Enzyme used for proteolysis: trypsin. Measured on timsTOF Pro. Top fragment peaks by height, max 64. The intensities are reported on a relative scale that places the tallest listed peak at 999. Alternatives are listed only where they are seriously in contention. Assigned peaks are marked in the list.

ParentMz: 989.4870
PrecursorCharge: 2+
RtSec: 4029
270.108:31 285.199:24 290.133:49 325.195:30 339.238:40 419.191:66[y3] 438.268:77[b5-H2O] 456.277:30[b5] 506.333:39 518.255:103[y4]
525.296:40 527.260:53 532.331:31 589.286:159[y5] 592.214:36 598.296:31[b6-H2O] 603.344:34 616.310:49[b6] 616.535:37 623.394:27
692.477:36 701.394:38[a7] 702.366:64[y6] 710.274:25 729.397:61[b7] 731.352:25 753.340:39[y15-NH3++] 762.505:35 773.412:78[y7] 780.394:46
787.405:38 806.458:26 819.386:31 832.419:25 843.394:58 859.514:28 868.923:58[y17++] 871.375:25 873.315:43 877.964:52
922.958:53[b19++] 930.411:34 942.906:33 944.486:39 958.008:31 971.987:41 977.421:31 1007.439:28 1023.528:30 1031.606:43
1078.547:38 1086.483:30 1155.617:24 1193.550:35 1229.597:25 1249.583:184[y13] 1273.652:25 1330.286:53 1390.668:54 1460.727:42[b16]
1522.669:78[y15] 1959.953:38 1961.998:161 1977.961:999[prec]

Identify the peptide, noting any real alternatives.
GLATLC(+57.02)IGGGM(+15.99)GTALAVERD (0.99)

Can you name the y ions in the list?
y3, y4, y5, y6, y7, y13, y15 and y17.